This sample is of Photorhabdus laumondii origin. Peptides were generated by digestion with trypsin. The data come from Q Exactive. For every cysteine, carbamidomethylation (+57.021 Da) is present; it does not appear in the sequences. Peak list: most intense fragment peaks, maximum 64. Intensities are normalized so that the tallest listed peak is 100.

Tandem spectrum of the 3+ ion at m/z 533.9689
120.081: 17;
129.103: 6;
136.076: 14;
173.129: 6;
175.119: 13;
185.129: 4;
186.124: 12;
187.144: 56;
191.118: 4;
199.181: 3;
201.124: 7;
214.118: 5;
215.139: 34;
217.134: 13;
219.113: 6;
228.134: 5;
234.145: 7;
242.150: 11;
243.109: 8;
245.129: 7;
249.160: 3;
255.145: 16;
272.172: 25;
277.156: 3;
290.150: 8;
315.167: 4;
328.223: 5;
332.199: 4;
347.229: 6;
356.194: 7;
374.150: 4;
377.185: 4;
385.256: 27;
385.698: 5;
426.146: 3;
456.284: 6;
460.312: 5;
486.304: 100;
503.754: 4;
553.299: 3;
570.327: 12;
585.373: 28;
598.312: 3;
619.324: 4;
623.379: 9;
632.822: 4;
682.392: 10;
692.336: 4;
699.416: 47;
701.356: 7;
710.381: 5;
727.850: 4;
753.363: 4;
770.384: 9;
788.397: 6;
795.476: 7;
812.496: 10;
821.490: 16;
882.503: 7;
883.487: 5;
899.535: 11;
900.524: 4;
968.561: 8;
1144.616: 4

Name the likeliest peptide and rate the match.
TLIQNMSLNVTLPR
Assignment confidence: 99%
Not ruled out: none

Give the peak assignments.
486.304 = y4+, 187.144 = a2+, 699.416 = y6+, 215.139 = b2+, 585.373 = y5+, 385.256 = y3+, 272.172 = y2+, 255.145 = y2-NH3+, 175.119 = y1+, 570.327 = b5+, 186.124 = internal NV-CO, 242.150 = internal IQ, 899.535 = y8+, 812.496 = y7+, 682.392 = y6-NH3+, 770.384 = b7-H2O+, 243.109 = internal QN, 882.503 = y8-NH3+, 795.476 = y7-NH3+, 356.194 = internal IQN, 201.124 = internal SL, 456.284 = b4+, 173.129 = internal SL-CO, 788.397 = b7+, 228.134 = internal LN, 328.223 = b3+, 214.118 = internal NV, 1144.616 = y10+, 900.524 = y8+ isotope, 315.167 = internal SLN, 374.150 = internal QNM, 553.299 = b5-NH3+